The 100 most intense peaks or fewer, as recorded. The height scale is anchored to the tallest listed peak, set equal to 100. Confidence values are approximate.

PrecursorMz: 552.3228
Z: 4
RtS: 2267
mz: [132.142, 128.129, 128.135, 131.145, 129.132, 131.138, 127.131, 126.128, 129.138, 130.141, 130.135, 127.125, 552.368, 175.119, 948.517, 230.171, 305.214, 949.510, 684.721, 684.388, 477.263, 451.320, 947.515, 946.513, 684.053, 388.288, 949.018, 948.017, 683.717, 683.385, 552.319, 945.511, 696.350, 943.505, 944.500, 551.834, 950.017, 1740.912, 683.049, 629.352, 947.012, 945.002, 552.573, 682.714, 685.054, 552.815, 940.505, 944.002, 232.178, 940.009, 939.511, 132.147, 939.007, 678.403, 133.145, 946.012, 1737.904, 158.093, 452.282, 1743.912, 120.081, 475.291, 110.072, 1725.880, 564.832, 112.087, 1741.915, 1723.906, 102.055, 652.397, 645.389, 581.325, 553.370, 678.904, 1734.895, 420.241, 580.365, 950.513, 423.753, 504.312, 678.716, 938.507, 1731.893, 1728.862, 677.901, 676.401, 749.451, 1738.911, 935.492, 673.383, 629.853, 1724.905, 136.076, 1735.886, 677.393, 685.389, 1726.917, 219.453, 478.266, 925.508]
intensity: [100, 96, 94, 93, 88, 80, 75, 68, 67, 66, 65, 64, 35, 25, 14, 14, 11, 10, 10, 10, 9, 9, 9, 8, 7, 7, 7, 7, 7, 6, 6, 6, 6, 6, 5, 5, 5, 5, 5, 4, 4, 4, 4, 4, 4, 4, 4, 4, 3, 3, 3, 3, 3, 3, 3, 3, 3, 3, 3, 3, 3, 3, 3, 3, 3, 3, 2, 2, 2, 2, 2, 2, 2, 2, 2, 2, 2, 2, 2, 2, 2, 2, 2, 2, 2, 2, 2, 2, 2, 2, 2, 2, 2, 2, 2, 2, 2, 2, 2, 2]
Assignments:
- 175.119: y1 +R
- 475.291: y5 2+
- 504.312: y7 3+ +K(tmtpro)E
- 452.282: b1 +(tmtpro)-F
- 581.325: b2 +E
- 696.350: b3 +D
- 564.832: b4 2+ +K(tmtpro)
- 629.352: b5 2+ +E
- 158.093: y1-NH3
- 552.319: p 4+
- 102.055: imm(E)
- 112.087: imm(R-NH3)
- 120.081: imm(F)
- 305.214: cleaved tag
- 126.128: tag reporter
- 127.125: tag reporter
- 127.131: tag reporter
- 128.129: tag reporter
- 128.135: tag reporter
- 129.132: tag reporter
- 129.138: tag reporter
- 130.135: tag reporter
- 130.141: tag reporter
- 131.138: tag reporter
- 131.145: tag reporter
- 132.142: tag reporter
- 132.147: tag reporter
- 133.145: tag reporter
- 552.573: p 4+ iso1
- 629.853: b5 2+ iso1
Peptide: (tmtpro)-FEDK(tmtpro)EVQK(tmtpro)DR (0.99)
Modifications: a TMTpro tag on the N-terminus, a TMTpro tag on K4 and a TMTpro tag on K8 | Molecular formula: C79[13C]21H163N19[15N]6O29 | Mass error: +2.1 ppm | Matched intensity: 76% | Bonds covered: 6 of 9 | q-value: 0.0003 | Precursor neutral mass: 2205.262 Da

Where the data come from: The sample derives from Arabidopsis thaliana. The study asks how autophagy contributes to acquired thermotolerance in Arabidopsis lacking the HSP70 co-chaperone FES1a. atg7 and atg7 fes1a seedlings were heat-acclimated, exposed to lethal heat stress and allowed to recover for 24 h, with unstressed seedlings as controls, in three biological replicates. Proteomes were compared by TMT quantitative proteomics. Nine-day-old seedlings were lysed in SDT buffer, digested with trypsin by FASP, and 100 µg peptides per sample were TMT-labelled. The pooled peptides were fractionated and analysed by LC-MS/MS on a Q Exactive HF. Sample details: material: seedlings; medium: MS solid medium. Digestion: trypsin. Measured on Q Exactive HF (HCD).